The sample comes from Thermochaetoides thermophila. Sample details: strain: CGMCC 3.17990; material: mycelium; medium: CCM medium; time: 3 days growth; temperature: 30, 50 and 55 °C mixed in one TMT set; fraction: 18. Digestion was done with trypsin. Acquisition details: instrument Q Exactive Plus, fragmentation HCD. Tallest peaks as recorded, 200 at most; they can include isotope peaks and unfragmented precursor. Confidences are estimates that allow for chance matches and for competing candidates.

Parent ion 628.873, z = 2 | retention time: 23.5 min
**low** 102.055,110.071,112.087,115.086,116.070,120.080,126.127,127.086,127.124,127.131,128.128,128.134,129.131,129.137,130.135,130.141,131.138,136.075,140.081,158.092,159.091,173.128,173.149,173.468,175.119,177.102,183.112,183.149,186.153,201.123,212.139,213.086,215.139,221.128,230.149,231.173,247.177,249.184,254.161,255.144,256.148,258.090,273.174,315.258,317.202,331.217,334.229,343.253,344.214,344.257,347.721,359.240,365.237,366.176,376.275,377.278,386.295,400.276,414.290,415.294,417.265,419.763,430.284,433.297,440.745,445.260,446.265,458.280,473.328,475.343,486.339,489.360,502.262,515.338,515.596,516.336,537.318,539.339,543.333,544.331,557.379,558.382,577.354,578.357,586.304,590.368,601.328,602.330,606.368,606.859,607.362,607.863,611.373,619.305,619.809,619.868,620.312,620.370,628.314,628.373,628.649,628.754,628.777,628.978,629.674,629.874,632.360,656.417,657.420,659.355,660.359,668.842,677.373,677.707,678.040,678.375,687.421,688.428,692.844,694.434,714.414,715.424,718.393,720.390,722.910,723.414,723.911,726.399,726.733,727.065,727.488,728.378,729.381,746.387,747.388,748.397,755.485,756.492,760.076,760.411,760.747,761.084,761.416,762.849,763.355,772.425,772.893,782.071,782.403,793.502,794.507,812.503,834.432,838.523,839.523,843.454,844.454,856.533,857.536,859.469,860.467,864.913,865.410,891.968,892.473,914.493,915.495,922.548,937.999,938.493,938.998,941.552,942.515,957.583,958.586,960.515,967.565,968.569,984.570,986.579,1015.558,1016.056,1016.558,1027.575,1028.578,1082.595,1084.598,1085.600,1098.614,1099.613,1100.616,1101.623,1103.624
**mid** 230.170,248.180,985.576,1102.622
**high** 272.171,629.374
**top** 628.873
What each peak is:
* 175.12 = y1 +R
* 272.17 = y2 +P
* 502.26 = y4 +TE
* 601.33 = y5 +V
* 714.41 = y6 +L
* 843.45 = y7 +E
* 914.49 = y8 +A
* 343.25 = b1 +[+229.1629]-L
* 414.29 = b2 +A
* 543.33 = b3 +E
* 656.42 = b4 +L
* 755.49 = b5 +V
* 856.53 = b6 +T
* 985.58 = b7 +E
* 158.09 = y1-17
* 254.16 = y2-18
* 255.14 = y2-17
* 838.52 = b6-18
* 967.57 = b7-18
* 315.26 = a1
* 386.30 = a2
* 515.34 = a3
* 727.49 = a5
* 957.58 = a7
* 619.87 = prec-18^2
* 628.87 = prec^2
* 173.13 = int. VT-28
* 183.11 = int. VT-18
* 201.12 = int. VT
* 102.06 = E immonium
* 112.09 = R-17 immonium
* 230.17 = cleaved tag
* 126.13 = reporter
* 127.12 = reporter
* 127.13 = reporter
* 128.13 = reporter
* 128.13 = reporter
* 129.13 = reporter
* 129.14 = reporter
* 130.14 = reporter
* 130.14 = reporter
* 131.14 = reporter
* 231.17 = cleaved tag M+1
* 256.15 = y2-17 M+1
* 273.17 = y2 M+1
* 344.26 = b1 M+1
* 415.29 = b2 M+1
* 544.33 = b3 M+1
* 602.33 = y5 M+1
* 620.37 = prec-18^2 M+1
* 629.37 = prec^2 M+1
* 629.87 = prec^2 M+2
* 657.42 = b4 M+1
* 715.42 = y6 M+1
* 756.49 = b5 M+1
* 839.52 = b6-18 M+1
* 844.45 = y7 M+1
* 857.54 = b6 M+1
* 915.50 = y8 M+1
* 958.59 = a7 M+1
* 968.57 = b7-18 M+1
* 986.58 = b7 M+1
Top hit: [+229.1629]-LAELVTEPR [firm]
Elemental formula: C53[13C]4H98N13[15N]O17; Explained intensity: 69%; Bond coverage: 8 of 8; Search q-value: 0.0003; Protein: Uncharacterized protein (CTHT_0073620, G0SHW6); Precursor neutral mass: 1255.731 Da